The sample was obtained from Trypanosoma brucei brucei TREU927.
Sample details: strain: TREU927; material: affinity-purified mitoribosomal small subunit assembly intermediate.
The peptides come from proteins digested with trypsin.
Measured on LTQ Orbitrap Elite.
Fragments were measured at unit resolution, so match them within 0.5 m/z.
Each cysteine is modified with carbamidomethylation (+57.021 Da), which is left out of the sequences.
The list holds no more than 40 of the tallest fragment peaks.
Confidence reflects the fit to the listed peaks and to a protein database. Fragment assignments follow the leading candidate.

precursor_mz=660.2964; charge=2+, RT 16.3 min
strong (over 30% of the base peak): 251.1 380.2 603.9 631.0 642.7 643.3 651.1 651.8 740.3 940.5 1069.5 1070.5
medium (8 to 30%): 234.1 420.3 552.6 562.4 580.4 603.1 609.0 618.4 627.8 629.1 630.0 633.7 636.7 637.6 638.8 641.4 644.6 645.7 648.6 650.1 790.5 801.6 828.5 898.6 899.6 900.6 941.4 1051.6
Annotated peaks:
234.1: y2
420.3: y3
740.3: y5
940.5: y7
1069.5: y8
603.9: y9 2+
251.1: b2
380.2: b3
1051.6: y8-H2O
580.4: b5 or y4
651.1: precursor-H2O 2+
941.4: y7 M+1
1070.5: y8 M+1
Proposed peptides:
1. LHESICCWSK	firm
Explained intensity: 49% | Protein's organism: Trypanosoma brucei | Order taken from the database: S4-I5, S9-K10